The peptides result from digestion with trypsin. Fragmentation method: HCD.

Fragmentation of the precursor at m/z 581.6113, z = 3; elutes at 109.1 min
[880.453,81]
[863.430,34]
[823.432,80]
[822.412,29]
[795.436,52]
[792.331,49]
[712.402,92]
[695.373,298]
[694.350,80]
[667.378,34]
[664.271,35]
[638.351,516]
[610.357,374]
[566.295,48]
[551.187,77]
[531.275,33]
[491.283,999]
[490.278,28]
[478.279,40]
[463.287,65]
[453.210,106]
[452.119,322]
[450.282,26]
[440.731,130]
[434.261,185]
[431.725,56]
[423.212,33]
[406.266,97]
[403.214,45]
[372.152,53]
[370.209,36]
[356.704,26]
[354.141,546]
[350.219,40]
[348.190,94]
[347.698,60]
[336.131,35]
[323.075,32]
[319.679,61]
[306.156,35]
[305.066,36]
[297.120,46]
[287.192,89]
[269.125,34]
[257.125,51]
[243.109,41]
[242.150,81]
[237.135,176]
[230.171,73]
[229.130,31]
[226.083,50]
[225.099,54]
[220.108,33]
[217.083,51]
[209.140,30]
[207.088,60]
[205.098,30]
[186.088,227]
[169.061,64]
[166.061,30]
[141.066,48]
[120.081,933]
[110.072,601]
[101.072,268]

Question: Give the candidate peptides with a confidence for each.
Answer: [+229.1629]-GFGFGQGAGALVHS[+79.9663]E, probability 99%

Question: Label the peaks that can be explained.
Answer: 452.119 (y3), 551.187 (y4), 664.271 (y5), 792.331 (y7), 287.192 (b1), 434.261 (b2), 491.283 (b3), 638.351 (b4), 695.373 (b5), 823.432 (b6), 880.453 (b7), 217.083 (y2-98), 354.141 (y3-98), 453.210 (y4-98), 566.295 (y5-98), 694.350 (y7-98), 822.412 (y9-98), 863.430 (b7-17), 406.266 (a2), 463.287 (a3), 610.357 (a4), 667.378 (a5), 795.436 (a6), 186.088 (internal-GQ), 205.098 (internal-FG), 209.140 (internal-VH-28), 237.135 (internal-VH), 242.150 (internal-GAL), 243.109 (internal-GQG), 257.125 (internal-QGA), 305.066 (internal-HS[+79.9663]), 350.219 (internal-LVH), 101.072 (imm(Q)), 110.072 (imm(H)), 120.081 (imm(F)), 230.171 (cleaved tag)